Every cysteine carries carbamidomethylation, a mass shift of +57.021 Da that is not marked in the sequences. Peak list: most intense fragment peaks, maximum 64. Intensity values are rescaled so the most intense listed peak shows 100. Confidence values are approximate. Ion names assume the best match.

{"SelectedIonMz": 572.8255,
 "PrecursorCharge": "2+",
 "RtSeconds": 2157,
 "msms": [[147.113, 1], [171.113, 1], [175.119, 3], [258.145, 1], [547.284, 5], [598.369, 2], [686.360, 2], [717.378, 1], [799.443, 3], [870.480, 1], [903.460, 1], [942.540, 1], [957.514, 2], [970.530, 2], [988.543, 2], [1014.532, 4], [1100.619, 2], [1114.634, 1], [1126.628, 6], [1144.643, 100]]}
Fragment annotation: 175.119 y1; 547.284 y5; 171.113 b2; 258.145 b3; 598.369 b6; 970.530 b10; 686.360 y6-NH3; 799.443 y7-NH3; 870.480 y8-NH3; 957.514 y9-NH3; 1014.532 y10-NH3; 942.540 a10; 1144.643 p
Interpretation: LGSALRPSTSR
Estimated confidence: 90%
Mods: none
Error: +0.4 ppm
Matched intensity: 90%
Cleavages seen: 4 of 10
Protein: Vimentin (VIM, P08670)
Residues: 40-50
Observed mass: 1143.636 Da
Cleavage: one end was not made by the enzyme
Residues whose order the peaks leave open: L1-G2, A4-R6, P7-S10

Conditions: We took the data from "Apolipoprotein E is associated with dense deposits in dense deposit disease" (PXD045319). Sample: Homo sapiens. Experimental condition: material: laser-microdissected glomeruli (FFPE kidney biopsy); clinical group: dense deposit disease. The peptides result from digestion with trypsin.